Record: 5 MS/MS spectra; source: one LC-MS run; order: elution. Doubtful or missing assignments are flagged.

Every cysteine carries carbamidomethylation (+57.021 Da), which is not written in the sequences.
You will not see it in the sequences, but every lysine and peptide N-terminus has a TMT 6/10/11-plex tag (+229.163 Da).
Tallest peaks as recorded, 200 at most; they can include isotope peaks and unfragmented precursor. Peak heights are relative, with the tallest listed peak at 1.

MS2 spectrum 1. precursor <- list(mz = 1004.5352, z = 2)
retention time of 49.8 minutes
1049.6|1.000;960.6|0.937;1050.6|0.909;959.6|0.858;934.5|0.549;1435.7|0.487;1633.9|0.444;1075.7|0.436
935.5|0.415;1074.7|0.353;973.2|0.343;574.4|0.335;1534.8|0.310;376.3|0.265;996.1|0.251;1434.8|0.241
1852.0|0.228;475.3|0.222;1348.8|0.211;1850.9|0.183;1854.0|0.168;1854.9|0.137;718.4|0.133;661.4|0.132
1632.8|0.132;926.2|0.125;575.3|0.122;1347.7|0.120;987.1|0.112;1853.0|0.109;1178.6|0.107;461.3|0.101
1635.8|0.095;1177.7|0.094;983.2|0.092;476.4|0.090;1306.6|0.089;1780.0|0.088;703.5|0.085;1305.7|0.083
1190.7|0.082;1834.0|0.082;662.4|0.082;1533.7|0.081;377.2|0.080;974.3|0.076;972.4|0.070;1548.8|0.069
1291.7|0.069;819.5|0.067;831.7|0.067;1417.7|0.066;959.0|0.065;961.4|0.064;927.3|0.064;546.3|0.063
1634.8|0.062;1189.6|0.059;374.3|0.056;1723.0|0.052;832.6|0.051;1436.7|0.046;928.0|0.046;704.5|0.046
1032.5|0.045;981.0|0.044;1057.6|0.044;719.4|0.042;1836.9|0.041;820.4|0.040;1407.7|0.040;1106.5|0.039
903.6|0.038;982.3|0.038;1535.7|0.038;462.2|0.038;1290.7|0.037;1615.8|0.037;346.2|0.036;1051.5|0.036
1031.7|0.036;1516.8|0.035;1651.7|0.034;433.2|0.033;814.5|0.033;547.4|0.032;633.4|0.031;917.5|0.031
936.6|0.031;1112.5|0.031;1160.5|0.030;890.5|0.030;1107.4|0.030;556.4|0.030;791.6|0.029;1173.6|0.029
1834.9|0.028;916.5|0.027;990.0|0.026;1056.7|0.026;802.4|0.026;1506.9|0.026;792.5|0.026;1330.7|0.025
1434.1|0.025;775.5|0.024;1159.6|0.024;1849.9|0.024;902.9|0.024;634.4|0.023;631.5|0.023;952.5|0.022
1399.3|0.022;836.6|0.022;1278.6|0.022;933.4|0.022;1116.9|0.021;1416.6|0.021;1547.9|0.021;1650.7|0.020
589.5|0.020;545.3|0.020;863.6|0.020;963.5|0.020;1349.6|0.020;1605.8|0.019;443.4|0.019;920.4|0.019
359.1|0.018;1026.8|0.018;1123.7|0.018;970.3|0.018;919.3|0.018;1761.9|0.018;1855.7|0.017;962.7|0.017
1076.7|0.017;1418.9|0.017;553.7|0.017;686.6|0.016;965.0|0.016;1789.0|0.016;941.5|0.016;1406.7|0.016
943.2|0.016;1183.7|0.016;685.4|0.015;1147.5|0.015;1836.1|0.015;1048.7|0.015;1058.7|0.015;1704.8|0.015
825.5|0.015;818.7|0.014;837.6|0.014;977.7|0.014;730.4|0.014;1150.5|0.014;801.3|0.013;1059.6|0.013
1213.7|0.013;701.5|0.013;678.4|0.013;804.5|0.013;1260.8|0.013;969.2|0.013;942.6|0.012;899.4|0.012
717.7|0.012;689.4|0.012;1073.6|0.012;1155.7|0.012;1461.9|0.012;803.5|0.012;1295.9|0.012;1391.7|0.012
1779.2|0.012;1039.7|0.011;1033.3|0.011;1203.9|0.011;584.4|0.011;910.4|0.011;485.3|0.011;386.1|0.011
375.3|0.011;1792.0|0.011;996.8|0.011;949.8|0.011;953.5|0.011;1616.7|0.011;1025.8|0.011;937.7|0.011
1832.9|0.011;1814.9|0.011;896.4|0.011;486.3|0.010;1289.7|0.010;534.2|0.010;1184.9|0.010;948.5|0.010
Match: GSSLSGTDDGAQEVVK
Probability: 99%
PTMs: only the fixed ones
Matched intensity: 41%
From protein: Brefeldin A-inhibited guanine nucleotide-exchange protein 2 (ARFGEF2, Q9Y6D5)
Observed mass: 2007.056 Da
Peaks accounted for: 376.3: y1, 475.3: y2, 703.5: y4, 831.7: y5, 959.6: y7, 1074.7: y8, 1189.6: y9, 1290.7: y10, 1347.7: y11, 1434.8: y12, 1547.9: y13, 374.3: b2, 461.3: b3, 661.4: b5, 718.4: b6, 819.5: b7, 934.5: b8, 1049.6: b9, 1106.5: b10, 1177.7: b11, 1305.7: b12, 1533.7: b14, 1632.8: b15, 814.5: y5-NH3, 1056.7: y8-H2O, 1057.6: y8-NH3, 1330.7: y11-NH3, 916.5: b8-H2O, 1159.6: b11-H2O, 1516.8: b14-NH3, 1615.8: b15-NH3, 346.2: a2, 546.3: a4, 633.4: a5, 791.6: a7, 574.4: b4 or y3, 375.3: b2 isotope, 377.2: y1 isotope, 462.2: b3 isotope, 476.4: y2 isotope, 704.5: y4 isotope, 719.4: b6 isotope, 820.4: b7 isotope, 935.5: b8 isotope, 1058.7: y8-NH3 isotope, 1107.4: b10 isotope, 1616.7: b15-NH3 isotope

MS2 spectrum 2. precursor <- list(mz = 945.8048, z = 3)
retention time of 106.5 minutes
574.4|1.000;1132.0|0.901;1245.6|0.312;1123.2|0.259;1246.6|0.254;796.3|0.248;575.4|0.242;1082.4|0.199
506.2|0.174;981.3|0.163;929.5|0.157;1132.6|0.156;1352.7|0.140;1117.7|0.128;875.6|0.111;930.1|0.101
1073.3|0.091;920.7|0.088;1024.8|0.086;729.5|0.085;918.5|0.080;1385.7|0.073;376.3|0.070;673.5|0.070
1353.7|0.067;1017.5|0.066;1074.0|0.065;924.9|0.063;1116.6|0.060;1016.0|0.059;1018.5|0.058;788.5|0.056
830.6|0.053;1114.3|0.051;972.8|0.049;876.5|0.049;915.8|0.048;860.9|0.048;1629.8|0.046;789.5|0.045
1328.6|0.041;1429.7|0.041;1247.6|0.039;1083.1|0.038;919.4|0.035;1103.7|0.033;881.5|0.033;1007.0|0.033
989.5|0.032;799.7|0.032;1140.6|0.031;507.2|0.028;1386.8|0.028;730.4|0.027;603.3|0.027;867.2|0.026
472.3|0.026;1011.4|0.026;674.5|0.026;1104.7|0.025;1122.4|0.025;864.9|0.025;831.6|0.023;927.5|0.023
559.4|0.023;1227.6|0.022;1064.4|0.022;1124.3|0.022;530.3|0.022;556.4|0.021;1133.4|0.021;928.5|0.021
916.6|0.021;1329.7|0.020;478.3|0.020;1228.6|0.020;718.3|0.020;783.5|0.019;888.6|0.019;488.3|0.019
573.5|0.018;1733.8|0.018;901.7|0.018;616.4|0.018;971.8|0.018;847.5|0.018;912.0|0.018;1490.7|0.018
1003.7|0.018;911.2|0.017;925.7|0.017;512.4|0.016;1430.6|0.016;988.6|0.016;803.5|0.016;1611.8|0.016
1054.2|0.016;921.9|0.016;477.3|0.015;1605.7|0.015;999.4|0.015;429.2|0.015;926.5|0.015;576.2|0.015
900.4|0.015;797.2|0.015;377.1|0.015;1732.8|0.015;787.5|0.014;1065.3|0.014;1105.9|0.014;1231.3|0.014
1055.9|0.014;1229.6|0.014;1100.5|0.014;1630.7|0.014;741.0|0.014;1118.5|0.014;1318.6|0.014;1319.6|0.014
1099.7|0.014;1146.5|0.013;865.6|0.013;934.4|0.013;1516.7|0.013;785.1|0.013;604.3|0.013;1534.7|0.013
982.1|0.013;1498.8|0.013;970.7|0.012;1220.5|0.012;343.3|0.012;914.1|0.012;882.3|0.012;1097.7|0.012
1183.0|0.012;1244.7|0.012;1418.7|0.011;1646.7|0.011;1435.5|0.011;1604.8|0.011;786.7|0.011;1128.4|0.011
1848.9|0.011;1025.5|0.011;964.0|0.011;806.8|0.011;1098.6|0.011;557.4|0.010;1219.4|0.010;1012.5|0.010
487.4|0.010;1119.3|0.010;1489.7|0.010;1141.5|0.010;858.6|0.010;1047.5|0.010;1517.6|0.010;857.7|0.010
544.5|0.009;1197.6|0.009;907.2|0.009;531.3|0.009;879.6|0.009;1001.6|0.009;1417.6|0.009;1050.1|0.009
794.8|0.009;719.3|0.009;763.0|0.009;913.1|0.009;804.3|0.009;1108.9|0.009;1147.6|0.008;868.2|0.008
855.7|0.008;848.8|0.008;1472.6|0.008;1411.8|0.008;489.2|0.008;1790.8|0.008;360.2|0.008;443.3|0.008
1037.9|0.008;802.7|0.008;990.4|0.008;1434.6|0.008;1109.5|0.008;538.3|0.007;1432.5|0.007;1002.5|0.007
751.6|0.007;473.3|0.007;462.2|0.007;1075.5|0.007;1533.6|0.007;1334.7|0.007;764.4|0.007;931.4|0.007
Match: LESGLTNGDEPM(+15.99)DQDLSDVPTK
Probability: 99%
PTMs: oxidation on M12
Matched intensity: 51%
From protein: Cleavage and polyadenylation specificity factor subunit 2 (CPSF2, Q9P2I0)
Observed mass: 2834.393 Da
Peaks accounted for: 376.3: y1, 574.4: y3, 673.5: y4, 788.5: y5, 875.6: y6, 1103.7: y8, 796.3: y12++, 472.3: b2, 559.4: b3, 729.5: b5, 830.6: b6, 1116.6: b9, 1245.6: b10, 981.3: b16++, 1024.8: b17++, 1082.4: b18++, 1132.0: b19++, 556.4: y3-H2O, 1328.6: y10-H2O, 927.5: b7-NH3, 1227.6: b10-H2O, 1073.3: b18-H2O++, 377.1: y1 isotope, 473.3: b2 isotope, 557.4: y3-H2O isotope, 575.4: y3 isotope, 674.5: y4 isotope, 730.4: b5 isotope, 831.6: b6 isotope, 876.5: y6 isotope, 1104.7: y8 isotope, 1246.6: b10 isotope, 1329.7: y10-H2O isotope

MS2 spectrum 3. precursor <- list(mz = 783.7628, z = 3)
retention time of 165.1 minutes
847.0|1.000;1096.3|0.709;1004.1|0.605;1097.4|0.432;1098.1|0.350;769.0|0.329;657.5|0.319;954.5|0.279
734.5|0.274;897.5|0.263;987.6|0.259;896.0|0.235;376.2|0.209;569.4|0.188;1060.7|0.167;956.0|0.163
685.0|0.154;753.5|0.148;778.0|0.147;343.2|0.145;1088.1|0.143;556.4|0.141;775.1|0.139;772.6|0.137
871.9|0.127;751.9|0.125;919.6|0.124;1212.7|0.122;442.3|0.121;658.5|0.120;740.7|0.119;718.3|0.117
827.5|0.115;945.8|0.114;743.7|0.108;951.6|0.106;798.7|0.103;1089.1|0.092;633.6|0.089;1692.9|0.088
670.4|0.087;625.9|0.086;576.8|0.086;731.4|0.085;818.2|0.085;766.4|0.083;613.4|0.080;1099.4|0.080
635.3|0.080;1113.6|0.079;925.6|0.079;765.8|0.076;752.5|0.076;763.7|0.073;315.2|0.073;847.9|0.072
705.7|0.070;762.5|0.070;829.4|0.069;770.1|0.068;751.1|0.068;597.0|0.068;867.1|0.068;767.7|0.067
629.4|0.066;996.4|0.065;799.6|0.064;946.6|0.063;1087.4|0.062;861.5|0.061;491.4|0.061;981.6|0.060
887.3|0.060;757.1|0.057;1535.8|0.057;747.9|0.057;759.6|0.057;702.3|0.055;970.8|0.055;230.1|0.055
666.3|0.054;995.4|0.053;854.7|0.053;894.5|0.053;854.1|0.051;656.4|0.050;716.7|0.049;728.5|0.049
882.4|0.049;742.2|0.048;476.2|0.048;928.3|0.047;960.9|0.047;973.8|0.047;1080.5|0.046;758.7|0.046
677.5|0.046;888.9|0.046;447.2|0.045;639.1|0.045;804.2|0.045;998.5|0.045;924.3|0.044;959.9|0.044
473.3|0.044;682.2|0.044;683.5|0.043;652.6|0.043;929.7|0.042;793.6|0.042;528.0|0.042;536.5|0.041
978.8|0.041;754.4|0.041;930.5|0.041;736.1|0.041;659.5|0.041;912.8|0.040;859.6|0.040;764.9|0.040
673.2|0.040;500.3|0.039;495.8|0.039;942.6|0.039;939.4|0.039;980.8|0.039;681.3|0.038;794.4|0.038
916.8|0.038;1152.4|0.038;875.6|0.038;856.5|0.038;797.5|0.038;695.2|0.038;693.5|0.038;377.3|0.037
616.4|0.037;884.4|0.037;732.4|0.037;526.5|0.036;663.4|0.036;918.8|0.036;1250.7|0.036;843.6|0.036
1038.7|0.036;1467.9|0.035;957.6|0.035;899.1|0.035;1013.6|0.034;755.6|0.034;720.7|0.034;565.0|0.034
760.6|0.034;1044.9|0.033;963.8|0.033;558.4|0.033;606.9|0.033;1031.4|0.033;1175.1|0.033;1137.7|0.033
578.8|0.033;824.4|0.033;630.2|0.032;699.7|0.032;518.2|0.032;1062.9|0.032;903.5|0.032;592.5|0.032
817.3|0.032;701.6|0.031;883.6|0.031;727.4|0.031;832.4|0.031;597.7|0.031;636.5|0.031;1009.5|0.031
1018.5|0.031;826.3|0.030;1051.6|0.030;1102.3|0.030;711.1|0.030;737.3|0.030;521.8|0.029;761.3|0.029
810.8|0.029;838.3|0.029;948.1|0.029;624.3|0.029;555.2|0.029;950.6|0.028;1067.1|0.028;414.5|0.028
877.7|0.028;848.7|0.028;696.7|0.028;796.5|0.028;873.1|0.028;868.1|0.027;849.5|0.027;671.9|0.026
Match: unassigned
Observed mass: 2348.267 Da

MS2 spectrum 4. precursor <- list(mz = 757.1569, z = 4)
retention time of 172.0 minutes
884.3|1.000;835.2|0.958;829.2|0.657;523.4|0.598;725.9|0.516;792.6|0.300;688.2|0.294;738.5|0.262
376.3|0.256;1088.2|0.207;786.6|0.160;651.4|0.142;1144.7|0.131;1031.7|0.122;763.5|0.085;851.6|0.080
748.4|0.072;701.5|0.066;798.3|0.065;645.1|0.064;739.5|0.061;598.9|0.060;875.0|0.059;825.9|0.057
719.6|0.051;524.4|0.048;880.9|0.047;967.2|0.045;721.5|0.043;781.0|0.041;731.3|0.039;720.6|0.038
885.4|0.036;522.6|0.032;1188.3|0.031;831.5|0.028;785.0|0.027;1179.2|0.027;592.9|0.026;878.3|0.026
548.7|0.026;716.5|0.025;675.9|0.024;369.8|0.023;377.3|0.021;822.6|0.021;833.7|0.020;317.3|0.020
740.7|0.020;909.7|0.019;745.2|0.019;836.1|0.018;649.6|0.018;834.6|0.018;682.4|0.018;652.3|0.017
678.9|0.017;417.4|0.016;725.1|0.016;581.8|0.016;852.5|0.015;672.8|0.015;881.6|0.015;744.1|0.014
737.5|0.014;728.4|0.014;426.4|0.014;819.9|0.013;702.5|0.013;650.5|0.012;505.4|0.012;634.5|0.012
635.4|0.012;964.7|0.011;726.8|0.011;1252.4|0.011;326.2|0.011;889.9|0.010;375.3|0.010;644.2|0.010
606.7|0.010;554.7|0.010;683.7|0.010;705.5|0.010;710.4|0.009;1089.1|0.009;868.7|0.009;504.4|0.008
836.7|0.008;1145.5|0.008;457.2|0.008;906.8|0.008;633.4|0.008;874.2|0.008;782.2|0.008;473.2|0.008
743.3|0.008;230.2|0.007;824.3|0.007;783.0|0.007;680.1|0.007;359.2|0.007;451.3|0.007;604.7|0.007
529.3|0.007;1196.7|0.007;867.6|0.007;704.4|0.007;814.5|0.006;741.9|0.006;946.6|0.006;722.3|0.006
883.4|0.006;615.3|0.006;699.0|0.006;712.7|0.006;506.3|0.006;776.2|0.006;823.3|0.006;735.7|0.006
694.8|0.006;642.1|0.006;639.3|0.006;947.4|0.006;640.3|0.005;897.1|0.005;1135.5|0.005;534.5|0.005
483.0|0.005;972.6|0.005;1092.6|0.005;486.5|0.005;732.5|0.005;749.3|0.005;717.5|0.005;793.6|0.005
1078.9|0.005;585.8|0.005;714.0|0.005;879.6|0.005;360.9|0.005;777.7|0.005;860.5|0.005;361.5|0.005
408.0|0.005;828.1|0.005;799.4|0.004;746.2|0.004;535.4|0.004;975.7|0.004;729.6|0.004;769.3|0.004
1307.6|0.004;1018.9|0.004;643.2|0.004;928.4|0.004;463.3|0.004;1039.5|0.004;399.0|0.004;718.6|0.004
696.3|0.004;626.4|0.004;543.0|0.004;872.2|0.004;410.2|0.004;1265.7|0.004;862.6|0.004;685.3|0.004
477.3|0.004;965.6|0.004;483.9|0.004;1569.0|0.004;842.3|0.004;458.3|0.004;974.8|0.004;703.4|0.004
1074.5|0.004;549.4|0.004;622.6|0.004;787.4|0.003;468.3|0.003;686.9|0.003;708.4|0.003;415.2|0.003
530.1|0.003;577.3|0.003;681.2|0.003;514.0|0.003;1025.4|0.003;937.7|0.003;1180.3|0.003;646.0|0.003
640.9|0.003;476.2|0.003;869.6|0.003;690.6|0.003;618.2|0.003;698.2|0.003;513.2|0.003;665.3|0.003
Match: RAETHENEPGPLTVGDELLSQFK
Probability: 99%
PTMs: only the fixed ones
Matched intensity: 69%
From protein: Chromodomain-helicase-DNA-binding protein 1 (CHD1, O14646)
Observed mass: 3024.598 Da
Peaks accounted for: 376.3: y1, 523.4: y2, 651.4: y3, 738.5: y4, 369.8: y4++, 851.6: y5, 598.9: b8++, 675.9: b10++, 831.5: b13++, 967.2: b16++, 1031.7: b17++, 688.2: b17+++, 1088.2: b18++, 725.9: b18+++, 1144.7: b19++, 763.5: b19+++, 1188.3: b20++, 792.6: b20+++, 835.2: b21+++, 884.3: b22+++, 721.5: y4-NH3, 833.7: y5-H2O, 822.6: b13-H2O++, 1179.2: b20-H2O++, 786.6: b20-H2O+++, 377.3: y1 isotope, 524.4: y2 isotope, 652.3: y3 isotope, 722.3: y4-NH3 isotope, 739.5: y4 isotope, 852.5: y5 isotope

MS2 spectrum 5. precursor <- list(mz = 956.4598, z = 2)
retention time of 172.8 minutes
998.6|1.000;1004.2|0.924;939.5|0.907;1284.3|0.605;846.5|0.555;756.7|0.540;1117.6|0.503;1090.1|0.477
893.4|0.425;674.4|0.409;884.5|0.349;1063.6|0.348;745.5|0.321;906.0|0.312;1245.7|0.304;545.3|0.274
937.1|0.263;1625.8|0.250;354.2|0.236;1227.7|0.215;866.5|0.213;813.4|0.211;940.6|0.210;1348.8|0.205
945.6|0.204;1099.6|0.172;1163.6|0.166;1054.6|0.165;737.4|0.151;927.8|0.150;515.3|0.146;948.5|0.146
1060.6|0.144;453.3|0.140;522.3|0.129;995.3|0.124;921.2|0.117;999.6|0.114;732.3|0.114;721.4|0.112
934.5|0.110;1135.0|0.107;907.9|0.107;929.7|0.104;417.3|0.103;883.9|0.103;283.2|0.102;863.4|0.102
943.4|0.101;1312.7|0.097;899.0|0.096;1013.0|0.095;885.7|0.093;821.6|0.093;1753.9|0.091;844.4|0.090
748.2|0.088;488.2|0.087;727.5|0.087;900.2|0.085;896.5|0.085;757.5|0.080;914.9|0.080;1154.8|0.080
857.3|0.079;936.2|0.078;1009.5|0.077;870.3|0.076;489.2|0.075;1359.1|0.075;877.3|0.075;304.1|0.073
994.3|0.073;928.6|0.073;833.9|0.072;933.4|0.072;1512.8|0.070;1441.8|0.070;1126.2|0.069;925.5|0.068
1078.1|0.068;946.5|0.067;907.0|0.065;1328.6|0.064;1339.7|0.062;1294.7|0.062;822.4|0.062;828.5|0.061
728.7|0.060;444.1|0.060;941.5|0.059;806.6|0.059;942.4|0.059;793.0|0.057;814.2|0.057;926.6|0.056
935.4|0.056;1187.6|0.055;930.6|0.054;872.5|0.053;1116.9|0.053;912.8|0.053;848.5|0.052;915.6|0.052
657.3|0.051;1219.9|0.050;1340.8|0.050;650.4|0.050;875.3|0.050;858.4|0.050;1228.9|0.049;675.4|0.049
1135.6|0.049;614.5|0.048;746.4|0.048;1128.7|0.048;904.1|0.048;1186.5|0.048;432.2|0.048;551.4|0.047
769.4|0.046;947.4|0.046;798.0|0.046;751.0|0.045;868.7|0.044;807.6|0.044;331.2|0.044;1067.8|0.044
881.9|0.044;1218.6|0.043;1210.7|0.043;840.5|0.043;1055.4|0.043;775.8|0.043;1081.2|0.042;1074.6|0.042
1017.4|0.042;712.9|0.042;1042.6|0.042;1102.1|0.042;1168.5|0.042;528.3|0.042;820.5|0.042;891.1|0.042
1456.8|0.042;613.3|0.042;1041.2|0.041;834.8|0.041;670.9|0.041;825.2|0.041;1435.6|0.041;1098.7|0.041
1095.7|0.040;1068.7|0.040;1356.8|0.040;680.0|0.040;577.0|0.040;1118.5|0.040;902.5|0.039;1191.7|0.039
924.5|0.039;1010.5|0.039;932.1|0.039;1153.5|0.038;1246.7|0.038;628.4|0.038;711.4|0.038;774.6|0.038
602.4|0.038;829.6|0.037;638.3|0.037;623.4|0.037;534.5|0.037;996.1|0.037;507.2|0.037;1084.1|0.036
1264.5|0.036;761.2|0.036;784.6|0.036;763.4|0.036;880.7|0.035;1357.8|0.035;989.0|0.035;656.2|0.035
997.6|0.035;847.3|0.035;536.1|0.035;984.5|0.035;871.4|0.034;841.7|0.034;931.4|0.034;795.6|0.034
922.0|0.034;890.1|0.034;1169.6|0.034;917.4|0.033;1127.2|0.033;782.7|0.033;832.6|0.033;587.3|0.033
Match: not identified
Observed mass: 1910.905 Da

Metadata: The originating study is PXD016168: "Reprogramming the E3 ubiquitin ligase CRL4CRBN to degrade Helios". Sample origin: Homo sapiens. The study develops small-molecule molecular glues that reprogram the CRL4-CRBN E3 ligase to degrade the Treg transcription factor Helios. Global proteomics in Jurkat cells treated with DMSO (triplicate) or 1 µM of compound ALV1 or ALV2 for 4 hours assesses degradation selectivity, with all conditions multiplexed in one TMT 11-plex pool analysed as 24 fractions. Experimental condition: run type: fraction series; strain: Jurkat; material: cells; health: T-cell acute lymphoblastic leukemia cell line; time: 4 hours; tmt channels: vehicle (DMSO) x3, ALV1 1 µM, ALV2 1 µM; fraction: 8. Proteins were proteolysed with trypsin. Mass spectrometer: Orbitrap Fusion Lumos. Fragmentation method: CID. Fragment tolerance: 0.5 m/z.